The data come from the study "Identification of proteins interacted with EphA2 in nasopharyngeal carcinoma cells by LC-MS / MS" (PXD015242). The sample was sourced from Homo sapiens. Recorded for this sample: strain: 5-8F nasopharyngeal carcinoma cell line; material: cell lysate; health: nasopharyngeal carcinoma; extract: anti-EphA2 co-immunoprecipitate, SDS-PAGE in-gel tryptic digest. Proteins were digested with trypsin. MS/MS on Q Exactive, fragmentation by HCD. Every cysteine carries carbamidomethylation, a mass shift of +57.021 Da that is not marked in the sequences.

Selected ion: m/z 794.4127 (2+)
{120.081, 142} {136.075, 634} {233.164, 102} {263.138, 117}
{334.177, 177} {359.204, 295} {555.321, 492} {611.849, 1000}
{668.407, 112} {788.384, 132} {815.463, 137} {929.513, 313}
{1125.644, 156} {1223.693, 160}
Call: YSDPPVNFLPVPSR (99%)
Mods: none; Elemental formula: C74H110N18O21; Calculated monoisotopic mass: 1586.8093 Da; Mass error: +1.0 ppm; Intensity explained: 83%; Bonds covered: 7 of 13; Organism: Homo sapiens; Observed mass: 1586.811 Da; Order not fixed by the main ion series: Y1-D3, P5-V6, P10-V11, P12-R14
Labelled peaks: 611.849 (y11++) | 136.075 (Imm-Y) | 555.321 (y5) | 929.513 (y8) | 359.204 (y3) | 1125.644 (y10) | 120.081 (Imm-F) | 815.463 (y7) | 668.407 (y6)